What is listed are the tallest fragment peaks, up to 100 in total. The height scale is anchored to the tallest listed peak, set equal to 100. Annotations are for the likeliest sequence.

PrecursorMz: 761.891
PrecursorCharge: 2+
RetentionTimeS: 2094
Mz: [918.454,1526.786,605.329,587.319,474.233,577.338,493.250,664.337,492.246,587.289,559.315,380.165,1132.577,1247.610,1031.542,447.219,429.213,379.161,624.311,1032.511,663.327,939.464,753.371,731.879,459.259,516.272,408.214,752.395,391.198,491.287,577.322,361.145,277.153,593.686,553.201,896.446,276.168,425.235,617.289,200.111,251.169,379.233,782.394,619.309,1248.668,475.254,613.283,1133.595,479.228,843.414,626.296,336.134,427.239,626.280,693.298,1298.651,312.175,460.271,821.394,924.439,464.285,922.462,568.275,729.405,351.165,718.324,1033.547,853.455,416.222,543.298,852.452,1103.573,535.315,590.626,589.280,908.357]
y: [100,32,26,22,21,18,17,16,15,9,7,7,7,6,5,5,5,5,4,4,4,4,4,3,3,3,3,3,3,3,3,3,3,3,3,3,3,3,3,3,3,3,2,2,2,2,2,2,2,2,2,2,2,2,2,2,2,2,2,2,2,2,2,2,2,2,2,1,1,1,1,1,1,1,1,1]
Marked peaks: 918.454 y10, 605.329 b5, 587.319 b5-H2O, 474.233 b4-H2O, 577.338 a5, 492.246 b4, 1132.577 y12, 1247.610 b13, 1031.542 y11, 379.161 internal-YNT, 663.327 y7, 753.371 p-NH3^2+, 516.272 y11^2+, 391.198 b3, 277.153 b2, 475.254 y5, 843.414 b8-NH3, 821.394 y9
Ranked matches:
1. IYNTLPGTTSAAGEK, 0.99
Mods: none | Monoisotopic mass: 1521.7675 Da | Matched intensity: 54% | Backbone bonds with an ion: 8 of 14 | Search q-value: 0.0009 | Cleavage: one end was not made by the enzyme | Order not shown by the fragments: I1-Y2, G7-T8, T9-S10, A11-G13, E14-K15

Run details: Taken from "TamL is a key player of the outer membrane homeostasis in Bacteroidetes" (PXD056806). The analysed material came from Flavobacterium johnsoniae. Digestion enzyme: trypsin. Data were collected on timsTOF Pro.